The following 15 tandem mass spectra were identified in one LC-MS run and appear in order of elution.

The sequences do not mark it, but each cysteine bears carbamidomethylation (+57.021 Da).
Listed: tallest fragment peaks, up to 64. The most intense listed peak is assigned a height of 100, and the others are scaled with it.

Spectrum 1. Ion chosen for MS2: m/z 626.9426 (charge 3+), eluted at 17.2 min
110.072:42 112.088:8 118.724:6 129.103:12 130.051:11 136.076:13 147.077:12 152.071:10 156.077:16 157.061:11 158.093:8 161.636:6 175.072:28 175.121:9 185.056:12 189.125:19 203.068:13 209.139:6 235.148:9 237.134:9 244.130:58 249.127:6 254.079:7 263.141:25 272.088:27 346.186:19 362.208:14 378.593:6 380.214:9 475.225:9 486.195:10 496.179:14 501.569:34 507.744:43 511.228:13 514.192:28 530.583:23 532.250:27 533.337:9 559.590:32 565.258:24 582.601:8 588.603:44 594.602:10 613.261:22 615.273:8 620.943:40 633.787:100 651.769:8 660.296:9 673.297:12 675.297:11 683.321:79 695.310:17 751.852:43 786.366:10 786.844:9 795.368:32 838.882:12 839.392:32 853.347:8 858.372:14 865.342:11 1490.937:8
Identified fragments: {"imm. H": 110.072, "imm. R-NH3": 112.088, "imm. Y": 136.076, "y(1)-NH3": 158.093, "a(2)": 175.072, "y(1)": 175.121, "b(2)-H2O": 185.056, "b(2)": 203.068, "HV-CO internal": 209.139, "HV internal": 237.134, "b(3)-H2O": 272.088, "y(4)": 346.186, "y(5)": 475.225, "a(5)": 486.195, "b(5)-H2O": 496.179, "y(9)++": 507.744, "b(9)++": 511.228, "b(5)": 514.192, "y(14)+++": 530.583, "y(6)": 532.250, "y(15)+++": 559.590, "y(10)++": 565.258, "y(16)+++": 588.603, "b(6)": 613.261, "precursor-H2O+++": 620.943, "y(11)++": 633.787, "y(12)++": 683.321, "y(7)": 695.310, "y(13)++": 751.852, "y(14)-H2O++": 786.366, "y(14)++": 795.368, "y(15)++": 838.882, "y(8)": 858.372, "b(8)": 865.342}
Peptide candidates: {"DSSSHVHDRYYGEGGGR": 0.99}
Molecular formula: C77H111N27O29; Share of listed intensity explained: 68%; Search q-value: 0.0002

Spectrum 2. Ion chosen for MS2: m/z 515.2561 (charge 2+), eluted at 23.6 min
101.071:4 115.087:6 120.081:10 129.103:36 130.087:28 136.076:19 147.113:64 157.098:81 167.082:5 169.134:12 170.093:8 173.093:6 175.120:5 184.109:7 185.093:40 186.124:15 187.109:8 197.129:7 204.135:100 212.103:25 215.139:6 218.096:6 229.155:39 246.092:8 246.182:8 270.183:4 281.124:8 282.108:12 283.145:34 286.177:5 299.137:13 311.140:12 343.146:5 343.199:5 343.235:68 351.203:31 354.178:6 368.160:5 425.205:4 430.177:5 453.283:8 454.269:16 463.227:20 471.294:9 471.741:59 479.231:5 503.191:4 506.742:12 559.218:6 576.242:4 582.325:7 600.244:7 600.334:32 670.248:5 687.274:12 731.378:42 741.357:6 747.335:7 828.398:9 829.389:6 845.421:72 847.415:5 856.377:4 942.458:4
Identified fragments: {"imm. Q": 101.071, "y(1)-H2O": 129.103, "y(1)-NH3": 130.087, "y(1)": 147.113, "a(2)": 157.098, "b(2)-H2O": 167.082, "PV-CO internal": 169.134, "PN-CO internal": 184.109, "b(2)": 185.093, "PV internal": 197.129, "PN internal": 212.103, "NM-CO internal": 218.096, "y(2)-NH3": 229.155, "NM internal": 246.092, "y(2)": 246.182, "b(3)-H2O": 281.124, "b(3)-NH3": 282.108, "b(3)": 299.137, "PNM internal": 343.146, "y(3)": 343.235, "b(4)": 430.177, "y(4)-H2O": 453.283, "y(4)-NH3": 454.269, "y(8)-NH3++": 463.227, "y(4)": 471.294, "y(8)++": 471.741, "NMEQ internal": 503.191, "precursor-NH3++": 506.742, "b(5)": 559.218, "y(5)-H2O": 582.325, "PNMEQ internal": 600.244, "y(5)": 600.334, "b(6)-NH3": 670.248, "b(6)": 687.274, "y(6)": 731.378, "y(7)-NH3": 828.398, "y(7)": 845.421}
Peptide candidates: {"SPNMEQPVK": 0.99}
Molecular formula: C43H72N12O15S; Share of listed intensity explained: 71%; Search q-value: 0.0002

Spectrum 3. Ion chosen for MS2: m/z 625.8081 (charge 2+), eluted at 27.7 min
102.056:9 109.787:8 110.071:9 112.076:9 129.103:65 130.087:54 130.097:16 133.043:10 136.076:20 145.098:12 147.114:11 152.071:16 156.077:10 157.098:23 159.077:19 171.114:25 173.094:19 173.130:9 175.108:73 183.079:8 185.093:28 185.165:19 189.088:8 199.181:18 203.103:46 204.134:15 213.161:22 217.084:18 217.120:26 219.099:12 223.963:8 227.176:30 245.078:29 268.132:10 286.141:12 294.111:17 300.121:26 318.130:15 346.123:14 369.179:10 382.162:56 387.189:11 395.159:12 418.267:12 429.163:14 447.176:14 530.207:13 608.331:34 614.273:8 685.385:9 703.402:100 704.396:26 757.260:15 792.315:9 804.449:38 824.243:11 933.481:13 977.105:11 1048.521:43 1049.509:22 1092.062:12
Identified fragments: {"imm. E": 102.056, "y(1)-H2O": 129.103, "y(1)-NH3": 130.087, "y(1)": 147.114, "LG internal": 171.114, "a(2)": 175.108, "b(2)-H2O": 185.093, "ST internal": 189.088, "b(2)": 203.103, "y(2)": 204.134, "TD internal": 217.084, "DE internal": 245.078, "TPS-H2O internal": 268.132, "TPS internal": 286.141, "b(3)-H2O": 300.121, "b(3)": 318.130, "TDE internal": 346.123, "TPST internal": 387.189, "y(4)": 418.267, "b(4)-H2O": 429.163, "b(4)": 447.176, "b(5)-H2O": 530.207, "y(7)-H2O": 685.385, "y(7)": 703.402, "y(8)": 804.449, "y(9)": 933.481, "y(10)": 1048.521}
Peptide candidates: {"TTDETPSTTLGK": 0.99}
Molecular formula: C51H87N13O23; Share of listed intensity explained: 56%; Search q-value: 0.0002

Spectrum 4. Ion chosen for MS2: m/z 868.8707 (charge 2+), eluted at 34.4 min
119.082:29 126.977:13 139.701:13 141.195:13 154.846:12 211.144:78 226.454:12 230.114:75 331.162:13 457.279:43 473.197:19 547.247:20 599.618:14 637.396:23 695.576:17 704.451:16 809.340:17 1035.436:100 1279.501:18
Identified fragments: {"b(2)": 230.114, "b(3)": 331.162, "y(4)-NH3": 473.197, "y(5)": 547.247, "y(7)": 809.340, "y(9)": 1035.436}
Peptide candidates: {"TQTQQDPEFDGDEAR": 0.90}
Molecular formula: C70H105N21O31; Share of listed intensity explained: 45%; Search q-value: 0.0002

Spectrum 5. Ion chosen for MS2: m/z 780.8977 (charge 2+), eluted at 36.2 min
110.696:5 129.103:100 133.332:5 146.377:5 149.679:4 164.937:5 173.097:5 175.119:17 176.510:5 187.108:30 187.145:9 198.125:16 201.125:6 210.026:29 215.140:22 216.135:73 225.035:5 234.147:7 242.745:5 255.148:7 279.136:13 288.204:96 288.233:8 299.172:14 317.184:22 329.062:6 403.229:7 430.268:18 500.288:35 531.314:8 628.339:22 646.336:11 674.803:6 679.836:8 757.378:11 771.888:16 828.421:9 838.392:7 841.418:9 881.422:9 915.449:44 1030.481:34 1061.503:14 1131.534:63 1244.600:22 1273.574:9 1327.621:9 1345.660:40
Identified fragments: {"y(1)": 175.119, "TL-CO internal": 187.145, "b(2)-H2O": 198.125, "TL internal": 215.140, "b(2)": 216.135, "y(2)": 288.204, "b(3)-H2O": 299.172, "b(3)": 317.184, "y(3)": 403.229, "b(4)": 430.268, "y(4)": 500.288, "b(5)": 531.314, "y(5)": 628.339, "b(6)": 646.336, "y(6)": 757.378, "precursor-H2O++": 771.888, "y(7)": 828.421, "y(8)": 915.449, "y(9)": 1030.481, "b(10)": 1061.503, "y(10)": 1131.534, "y(11)": 1244.600, "b(12)": 1273.574, "y(12)": 1345.660}
Peptide candidates: {"SKTLTDSAEQPDLR": 0.99}
Molecular formula: C64H109N19O26; Share of listed intensity explained: 68%; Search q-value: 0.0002

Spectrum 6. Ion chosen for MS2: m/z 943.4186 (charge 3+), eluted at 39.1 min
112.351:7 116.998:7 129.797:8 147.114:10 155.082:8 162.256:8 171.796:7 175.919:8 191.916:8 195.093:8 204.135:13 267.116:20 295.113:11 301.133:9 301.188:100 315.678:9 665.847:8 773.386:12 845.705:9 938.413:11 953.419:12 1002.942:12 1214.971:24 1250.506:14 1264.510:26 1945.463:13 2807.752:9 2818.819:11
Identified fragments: {"y(1)": 147.114, "PG internal": 155.082, "y(2)": 204.135, "a(2)": 267.116, "b(2)": 295.113, "y(3)": 301.188, "y(8)": 773.386, "y(18)++": 938.413, "b(8)": 953.419, "y(19)++": 1002.942, "b(22)++": 1214.971, "b(23)++": 1264.510}
Peptide candidates: {"YMNASKEESGNLTEDDDRGSDNVPGK": 0.90}
Molecular formula: C113H178N34O49S; Share of listed intensity explained: 64%; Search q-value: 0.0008

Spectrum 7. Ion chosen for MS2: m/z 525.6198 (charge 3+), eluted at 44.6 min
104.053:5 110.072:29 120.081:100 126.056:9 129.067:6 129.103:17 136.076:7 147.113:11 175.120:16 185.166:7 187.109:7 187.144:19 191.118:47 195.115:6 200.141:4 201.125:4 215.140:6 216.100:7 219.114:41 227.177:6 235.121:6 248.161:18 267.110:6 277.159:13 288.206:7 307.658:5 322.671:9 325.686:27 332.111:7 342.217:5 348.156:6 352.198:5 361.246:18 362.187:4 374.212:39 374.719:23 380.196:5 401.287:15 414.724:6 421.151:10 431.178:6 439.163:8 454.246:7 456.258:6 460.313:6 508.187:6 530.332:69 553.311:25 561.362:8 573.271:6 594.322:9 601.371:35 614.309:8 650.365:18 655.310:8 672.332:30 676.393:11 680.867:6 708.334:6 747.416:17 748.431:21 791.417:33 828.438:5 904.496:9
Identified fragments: {"imm. H": 110.072, "y(1)": 175.120, "a(2)": 187.144, "b(2)": 215.140, "y(5)++": 277.159, "y(6)++": 325.686, "b(3)": 352.198, "y(7)++": 374.212, "LHE internal": 380.196, "b(7)++": 414.724, "b(8)-H2O++": 454.246, "y(4)": 456.258, "y(5)": 553.311, "b(5)": 594.322, "y(6)": 650.365, "y(12)++": 680.867, "y(7)": 747.416, "b(7)": 828.438}
Peptide candidates: {"TLHELPHPPPPPSR": 0.99}
Molecular formula: C72H111N21O19; Share of listed intensity explained: 27%; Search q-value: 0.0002

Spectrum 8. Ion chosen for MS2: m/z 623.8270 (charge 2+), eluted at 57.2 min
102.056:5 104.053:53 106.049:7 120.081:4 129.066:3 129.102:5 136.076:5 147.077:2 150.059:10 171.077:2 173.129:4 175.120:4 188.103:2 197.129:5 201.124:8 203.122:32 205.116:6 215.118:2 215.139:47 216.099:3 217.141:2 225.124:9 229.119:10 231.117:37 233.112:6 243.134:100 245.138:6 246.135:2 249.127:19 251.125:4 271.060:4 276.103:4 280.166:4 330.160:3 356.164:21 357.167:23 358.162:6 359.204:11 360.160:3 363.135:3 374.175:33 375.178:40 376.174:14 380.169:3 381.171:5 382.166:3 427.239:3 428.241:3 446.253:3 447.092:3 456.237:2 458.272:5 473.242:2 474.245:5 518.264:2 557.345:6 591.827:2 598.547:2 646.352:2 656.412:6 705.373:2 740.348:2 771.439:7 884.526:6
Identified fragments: {"imm. M": 104.053, "y(1)": 175.120, "a(2)": 188.103, "b(2)": 216.099, "y(3)": 359.204, "b(3)": 363.135, "y(4)": 458.272, "y(5)": 557.345, "precursor-CH4SO++": 591.827, "y(6)": 656.412, "y(7)": 771.439, "y(8)": 884.526}
Peptide candidates: {"NTM[Oxidation]LDVVVPSR": 0.99}
Molecular formula: C52H91N15O18S; Share of listed intensity explained: 17%; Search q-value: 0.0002

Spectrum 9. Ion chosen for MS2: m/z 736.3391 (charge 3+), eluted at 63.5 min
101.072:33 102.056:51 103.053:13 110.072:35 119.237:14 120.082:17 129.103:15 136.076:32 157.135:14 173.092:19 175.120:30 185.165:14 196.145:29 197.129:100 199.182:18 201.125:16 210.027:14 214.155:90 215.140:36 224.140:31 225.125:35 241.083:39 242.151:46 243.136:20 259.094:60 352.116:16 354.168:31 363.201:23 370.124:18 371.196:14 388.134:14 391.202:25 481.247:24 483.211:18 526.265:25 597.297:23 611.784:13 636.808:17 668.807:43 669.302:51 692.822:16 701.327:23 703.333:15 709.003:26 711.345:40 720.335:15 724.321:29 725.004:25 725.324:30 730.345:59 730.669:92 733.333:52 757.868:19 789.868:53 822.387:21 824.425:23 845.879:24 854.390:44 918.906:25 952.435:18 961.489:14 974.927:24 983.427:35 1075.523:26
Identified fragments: {"a(1)": 101.072, "imm. E": 102.056, "imm. H": 110.072, "imm. Y": 136.076, "y(1)": 175.120, "a(2)": 214.155, "LE-CO internal": 215.140, "b(2)-H2O": 224.140, "b(2)-NH3": 225.125, "EE-H2O internal": 241.083, "b(2)": 242.151, "LE internal": 243.136, "EE internal": 259.094, "b(3)-NH3": 354.168, "y(3)": 363.201, "EEE-H2O internal": 370.124, "b(3)": 371.196, "EEE internal": 388.134, "y(8)++": 481.247, "b(4)-NH3": 483.211, "y(4)": 526.265, "y(5)": 597.297, "y(11)++": 611.784, "y(12)-CH4SO++": 636.808, "y(12)++": 668.807, "y(13)-CH4SO++": 701.327, "y(6)": 711.345, "y(13)-H2O++": 724.321, "b(6)-NH3": 725.324, "precursor-H2O+++": 730.345, "precursor-NH3+++": 730.669, "y(13)++": 733.333, "y(14)-CH4SO++": 757.868, "y(14)++": 789.868, "y(7)": 824.425, "y(15)-NH3++": 845.879, "y(15)++": 854.390, "y(16)++": 918.906, "y(8)": 961.489, "y(17)-NH3++": 974.927, "y(17)++": 983.427, "y(10)": 1075.523}
Peptide candidates: {"QLEEEIENM[Oxidation]GGHLNAYTSR": 0.99}
Molecular formula: C91H143N27O35S; Share of listed intensity explained: 73%; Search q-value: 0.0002

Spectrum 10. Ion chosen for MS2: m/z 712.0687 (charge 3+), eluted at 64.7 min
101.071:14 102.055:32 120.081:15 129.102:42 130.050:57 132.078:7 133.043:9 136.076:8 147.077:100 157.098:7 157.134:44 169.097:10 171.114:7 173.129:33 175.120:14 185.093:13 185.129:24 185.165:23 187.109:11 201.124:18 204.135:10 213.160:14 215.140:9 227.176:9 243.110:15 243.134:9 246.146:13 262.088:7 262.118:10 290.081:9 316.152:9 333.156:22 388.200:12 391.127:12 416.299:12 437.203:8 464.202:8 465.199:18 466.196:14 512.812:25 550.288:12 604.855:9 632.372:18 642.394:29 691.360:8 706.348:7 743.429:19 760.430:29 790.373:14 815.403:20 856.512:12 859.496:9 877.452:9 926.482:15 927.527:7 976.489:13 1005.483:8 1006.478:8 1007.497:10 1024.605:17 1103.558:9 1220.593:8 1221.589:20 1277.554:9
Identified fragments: {"imm. Q": 101.071, "imm. E": 102.055, "y(1)-H2O": 129.102, "b(2)": 243.110, "y(3)": 416.299, "y(9)++": 512.812, "y(11)++": 604.855, "y(5)": 642.394, "y(6)": 743.429, "y(7)": 856.512, "b(8)": 926.482, "y(9)": 1024.605}
Peptide candidates: {"NQKLLEEAPSPALTPELRK": 0.90}
Molecular formula: C94H160N26O30; Share of listed intensity explained: 23%; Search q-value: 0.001

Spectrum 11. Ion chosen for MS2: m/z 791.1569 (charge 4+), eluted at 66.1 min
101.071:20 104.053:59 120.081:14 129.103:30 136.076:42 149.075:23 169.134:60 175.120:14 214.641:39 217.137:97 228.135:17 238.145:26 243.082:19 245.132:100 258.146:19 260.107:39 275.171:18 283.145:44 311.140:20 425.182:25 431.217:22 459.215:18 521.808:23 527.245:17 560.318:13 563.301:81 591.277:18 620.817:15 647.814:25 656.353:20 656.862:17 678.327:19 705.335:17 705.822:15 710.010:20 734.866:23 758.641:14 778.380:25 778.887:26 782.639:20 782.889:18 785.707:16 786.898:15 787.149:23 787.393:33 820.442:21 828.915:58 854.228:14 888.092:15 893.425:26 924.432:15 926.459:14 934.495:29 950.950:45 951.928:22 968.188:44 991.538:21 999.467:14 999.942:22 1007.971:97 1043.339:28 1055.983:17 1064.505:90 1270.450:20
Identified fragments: {"imm. Q": 101.071, "imm. M": 104.053, "y(1)-H2O": 129.103, "b(2)-NH3": 243.082, "y(2)-NH3": 258.146, "b(2)": 260.107, "y(2)": 275.171, "y(8)++": 521.808, "b(9)++": 527.245, "b(10)++": 591.277, "b(11)++": 647.814, "y(11)++": 656.353, "b(12)++": 705.335, "precursor-NH3++++": 786.898, "precursor-NH3++++ 13C": 787.149, "precursor-NH3++++ 13C2": 787.393, "y(14)++": 820.442, "b(8)": 924.432, "y(16)++": 934.495, "y(25)+++": 968.188}
Peptide candidates: {"MQGNKVEHEQIDLSQIGPDQRQELIQK": 0.90}
Molecular formula: C133H221N41O46S; Share of listed intensity explained: 27%; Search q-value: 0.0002

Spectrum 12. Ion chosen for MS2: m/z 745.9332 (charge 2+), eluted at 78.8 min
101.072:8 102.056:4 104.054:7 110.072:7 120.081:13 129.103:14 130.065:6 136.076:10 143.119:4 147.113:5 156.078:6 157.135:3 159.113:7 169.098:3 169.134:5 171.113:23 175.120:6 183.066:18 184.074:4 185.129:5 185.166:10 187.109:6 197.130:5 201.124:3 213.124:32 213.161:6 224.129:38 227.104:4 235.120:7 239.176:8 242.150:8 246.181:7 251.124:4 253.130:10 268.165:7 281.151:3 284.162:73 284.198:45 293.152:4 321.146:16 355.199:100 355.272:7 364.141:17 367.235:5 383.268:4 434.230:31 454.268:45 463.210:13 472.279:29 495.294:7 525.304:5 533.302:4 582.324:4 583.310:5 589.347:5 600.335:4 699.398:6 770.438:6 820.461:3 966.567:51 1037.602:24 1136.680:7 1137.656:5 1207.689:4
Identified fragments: {"imm. Q": 101.072, "imm. E": 102.056, "y(1)-H2O": 129.103, "VA-CO internal": 143.119, "y(1)": 147.113, "AP internal": 169.098, "PV-CO internal": 169.134, "VA internal": 171.113, "a(2)": 185.129, "PV internal": 197.130, "b(2)": 213.124, "PE internal": 227.104, "VAA internal": 242.150, "y(2)": 246.181, "VAP internal": 268.165, "b(3)": 284.162, "b(4)": 355.199, "VAPV internal": 367.235, "b(5)": 454.268, "y(4)": 472.279, "PVAVQ internal": 495.294, "b(6)": 525.304, "y(5)-H2O": 582.324, "y(5)-NH3": 583.310, "y(5)": 600.335, "y(6)": 699.398, "y(7)": 770.438, "y(9)": 966.567, "y(10)": 1037.602, "y(11)": 1136.680, "y(12)": 1207.689}
Peptide candidates: {"[Acetyl]-AVAAVAPVAVQPEVK": 0.99}
Molecular formula: C68H115N17O20; Share of listed intensity explained: 60%; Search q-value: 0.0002

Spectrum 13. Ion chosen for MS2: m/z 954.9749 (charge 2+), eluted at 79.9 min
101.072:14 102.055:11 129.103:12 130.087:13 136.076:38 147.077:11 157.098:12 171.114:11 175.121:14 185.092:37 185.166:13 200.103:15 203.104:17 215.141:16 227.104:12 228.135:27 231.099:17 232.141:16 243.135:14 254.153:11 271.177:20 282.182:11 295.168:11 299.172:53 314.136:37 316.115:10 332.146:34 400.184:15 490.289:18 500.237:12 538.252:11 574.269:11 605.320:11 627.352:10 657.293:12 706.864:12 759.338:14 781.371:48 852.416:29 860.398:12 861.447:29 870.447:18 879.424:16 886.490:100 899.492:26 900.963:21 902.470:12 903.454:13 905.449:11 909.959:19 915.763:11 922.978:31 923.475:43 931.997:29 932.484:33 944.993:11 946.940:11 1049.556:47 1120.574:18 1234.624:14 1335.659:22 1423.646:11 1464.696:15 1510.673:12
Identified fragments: {"imm. E": 102.055, "y(1)-H2O": 129.103, "y(1)-NH3": 130.087, "imm. Y": 136.076, "b(2)-H2O": 185.092, "b(2)": 203.104, "PAL internal": 282.182, "b(3)-H2O": 314.136, "b(3)": 332.146, "y(4)": 490.289, "b(5)": 574.269, "y(5)": 605.320, "b(8)": 860.398, "y(8)": 886.490, "y(9)": 1049.556, "y(10)": 1120.574, "y(11)": 1234.624, "y(12)": 1335.659, "y(13)": 1464.696}
Peptide candidates: {"TTELETNAYPALDELTK": 0.99}
Molecular formula: C83H133N19O32; Share of listed intensity explained: 37%; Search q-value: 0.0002

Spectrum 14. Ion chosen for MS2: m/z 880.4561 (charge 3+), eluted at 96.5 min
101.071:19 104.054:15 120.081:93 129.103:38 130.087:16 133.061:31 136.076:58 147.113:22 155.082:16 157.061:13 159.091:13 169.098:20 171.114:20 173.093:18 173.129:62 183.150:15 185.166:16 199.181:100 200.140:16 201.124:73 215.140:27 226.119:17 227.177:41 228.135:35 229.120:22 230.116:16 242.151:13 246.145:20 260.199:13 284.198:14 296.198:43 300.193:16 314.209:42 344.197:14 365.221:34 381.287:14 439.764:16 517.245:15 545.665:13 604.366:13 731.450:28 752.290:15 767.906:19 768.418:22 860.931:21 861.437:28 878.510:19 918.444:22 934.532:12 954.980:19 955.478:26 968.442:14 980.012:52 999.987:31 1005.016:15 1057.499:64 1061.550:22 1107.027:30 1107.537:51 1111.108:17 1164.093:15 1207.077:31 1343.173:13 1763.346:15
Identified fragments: {"imm. F": 120.081, "y(1)-H2O": 129.103, "y(1)-NH3": 130.087, "imm. Y": 136.076, "y(1)": 147.113, "a(2)": 199.181, "b(2)": 227.177, "y(2)": 260.199, "b(3)-H2O": 296.198, "SLV internal": 300.193, "b(3)": 314.209, "y(13)++": 767.906, "y(15)++": 860.931, "y(15)++ 13C": 861.437, "y(16)++": 918.444, "y(17)++": 999.987, "y(18)++": 1057.499, "y(19)++": 1107.027, "y(19)++ 13C": 1107.537, "y(21)++": 1207.077}
Peptide candidates: {"LLSLVDYDADGELSLDEFRDLIK": 0.90}
Molecular formula: C118H187N27O41; Share of listed intensity explained: 46%; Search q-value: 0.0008

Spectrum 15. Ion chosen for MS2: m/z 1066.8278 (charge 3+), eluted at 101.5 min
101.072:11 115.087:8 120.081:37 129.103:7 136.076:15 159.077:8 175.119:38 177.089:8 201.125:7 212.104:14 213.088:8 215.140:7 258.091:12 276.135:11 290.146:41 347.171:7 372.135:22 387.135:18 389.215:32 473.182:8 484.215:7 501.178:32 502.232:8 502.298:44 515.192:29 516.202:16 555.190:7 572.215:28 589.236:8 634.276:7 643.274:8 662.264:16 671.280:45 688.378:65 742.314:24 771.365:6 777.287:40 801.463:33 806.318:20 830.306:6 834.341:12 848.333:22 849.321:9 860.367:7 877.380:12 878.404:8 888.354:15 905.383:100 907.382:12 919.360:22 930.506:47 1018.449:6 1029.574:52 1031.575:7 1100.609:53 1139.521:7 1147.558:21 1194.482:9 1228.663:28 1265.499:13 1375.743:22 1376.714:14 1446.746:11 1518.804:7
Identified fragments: {"imm. Q": 101.072, "imm. F": 120.081, "imm. Y": 136.076, "y(1)": 175.119, "PN internal": 212.104, "PC internal": 258.091, "QF internal": 276.135, "y(2)": 290.146, "AFQ internal": 347.171, "PNC internal": 372.135, "PCE internal": 387.135, "y(3)": 389.215, "PNCE internal": 501.178, "y(4)": 502.298, "PCEQ internal": 515.192, "PNCEA internal": 572.215, "PCEQF internal": 662.264, "PNCEAV internal": 671.280, "y(5)": 688.378, "PCEQFD internal": 777.287, "y(6)": 801.463, "b(7)": 806.318, "b(8)-NH3": 888.354, "b(8)": 905.383, "y(7)": 930.506, "y(8)": 1029.574, "y(9)": 1100.609, "y(19)++": 1147.558, "y(10)": 1228.663, "y(11)": 1375.743}
Peptide candidates: {"AYPNCEAVPCEQFDAAFQAVELWLVDR": 0.99}
Molecular formula: C143H208N36O44S2; Share of listed intensity explained: 74%; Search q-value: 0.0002

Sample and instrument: The sample derives from Marchantia polymorpha. Digestion was done with trypsin. Instrument used: Q Exactive. Fragmentation used: HCD.